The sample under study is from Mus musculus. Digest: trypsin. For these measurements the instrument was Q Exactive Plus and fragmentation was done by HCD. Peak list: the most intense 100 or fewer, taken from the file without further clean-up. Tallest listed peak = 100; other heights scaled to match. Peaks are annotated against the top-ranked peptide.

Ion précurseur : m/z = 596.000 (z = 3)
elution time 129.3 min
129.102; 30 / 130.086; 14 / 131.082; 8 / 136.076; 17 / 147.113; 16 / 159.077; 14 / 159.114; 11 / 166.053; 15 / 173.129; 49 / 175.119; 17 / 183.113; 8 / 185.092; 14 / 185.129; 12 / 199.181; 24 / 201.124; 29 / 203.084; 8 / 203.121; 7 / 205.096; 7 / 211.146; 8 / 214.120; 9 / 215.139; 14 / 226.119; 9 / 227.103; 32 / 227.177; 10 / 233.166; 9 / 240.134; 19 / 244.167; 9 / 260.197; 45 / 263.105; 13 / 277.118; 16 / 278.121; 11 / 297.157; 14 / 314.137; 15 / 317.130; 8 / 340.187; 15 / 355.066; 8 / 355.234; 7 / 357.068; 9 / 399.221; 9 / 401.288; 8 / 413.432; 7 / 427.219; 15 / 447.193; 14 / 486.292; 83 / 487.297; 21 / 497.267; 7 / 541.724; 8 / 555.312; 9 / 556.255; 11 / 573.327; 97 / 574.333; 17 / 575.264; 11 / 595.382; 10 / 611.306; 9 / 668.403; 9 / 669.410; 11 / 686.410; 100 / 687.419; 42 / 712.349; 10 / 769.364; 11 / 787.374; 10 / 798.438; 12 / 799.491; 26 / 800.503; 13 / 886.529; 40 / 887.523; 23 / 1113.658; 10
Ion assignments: {"147.113": "y1 +K", "260.197": "y2 +L", "486.292": "y4 +PE", "573.327": "y5 +S", "686.410": "y6 +L", "799.491": "y7 +L", "886.529": "y8 +S", "1113.658": "y11 +GGL", "159.077": "b2 +AS", "787.374": "b9", "129.102": "y1-18", "130.086": "y1-17", "555.312": "y5-18", "668.403": "y6-18", "240.134": "b3-18", "556.255": "b6-18", "712.349": "b8-18", "769.364": "b9-18", "131.082": "a2", "173.129": "LS-28 internal", "183.113": "LS-18 internal", "185.092": "SP internal", "199.181": "LL-28 internal", "201.124": "LS internal", "203.084": "AM internal", "214.120": "VN internal", "227.103": "PE internal", "227.177": "LL internal", "314.137": "SPE internal", "317.130": "NAM internal", "340.187": "PEL internal", "427.219": "LSPE internal", "487.297": "y4 M+1", "574.333": "y5 M+1", "687.419": "y6 M+1"}
Best candidate: ASVNAMVGGLSLLSPELK, almost certain, 99%
Modified residues: none | Chemical formula: C78H136N20O25S | Calculated mass: 1784.9706 Da | Intensity explained: 71% | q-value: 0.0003 | Source protein: Serine/threonine-protein kinase 31 (Stk31, Q99MW1) | Residues: 884-901 | Observed mass: 1784.978 Da